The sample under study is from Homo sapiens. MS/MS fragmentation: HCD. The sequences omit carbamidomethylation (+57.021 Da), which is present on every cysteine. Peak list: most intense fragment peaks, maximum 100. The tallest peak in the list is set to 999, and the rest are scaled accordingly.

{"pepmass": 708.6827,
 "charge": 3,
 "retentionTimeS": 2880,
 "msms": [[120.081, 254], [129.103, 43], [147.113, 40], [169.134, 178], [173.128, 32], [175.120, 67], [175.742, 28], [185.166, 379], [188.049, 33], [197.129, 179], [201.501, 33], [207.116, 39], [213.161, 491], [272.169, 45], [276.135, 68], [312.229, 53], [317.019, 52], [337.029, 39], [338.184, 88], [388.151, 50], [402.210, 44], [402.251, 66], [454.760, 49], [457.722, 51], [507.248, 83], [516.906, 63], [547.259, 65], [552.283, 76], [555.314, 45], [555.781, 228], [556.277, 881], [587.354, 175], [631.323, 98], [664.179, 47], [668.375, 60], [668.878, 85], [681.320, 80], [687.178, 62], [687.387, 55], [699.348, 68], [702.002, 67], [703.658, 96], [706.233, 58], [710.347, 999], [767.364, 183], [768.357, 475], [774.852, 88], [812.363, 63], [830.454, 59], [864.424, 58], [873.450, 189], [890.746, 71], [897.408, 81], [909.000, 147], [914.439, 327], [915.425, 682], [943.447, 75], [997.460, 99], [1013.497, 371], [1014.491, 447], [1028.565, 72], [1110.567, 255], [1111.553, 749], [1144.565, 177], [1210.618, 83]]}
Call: VLVTDANDNAPVFSQ[+0.9840]DVYR (99%)
Monoisotopic mass: 2123.0171 Da
Error: +4.3 ppm
Explained intensity: 53%
From protein: Protocadherin gamma-B4 (PCDHGB4, Q9UN71)
Location: 230-248
Protein's organism: Homo sapiens
Observed mass: 2123.026 Da
Order not fixed by the main ion series: V1-L2, T4-A10, D16-V17
Ion assignments:
- 556.277: y9 2+
- 1111.553: y9
- 915.425: y7
- 213.161: b2
- 768.357: y6
- 1014.491: y8
- 185.166: a2
- 1013.497: b10
- 120.081: immonium F
- 197.129: internal-PV
- 169.134: internal-PV-CO
- 997.460: y8-NH3
- 338.184: y2
- 897.408: y7-H2O
- 681.320: y5
- 552.283: y4
- 175.120: y1
- 312.229: b3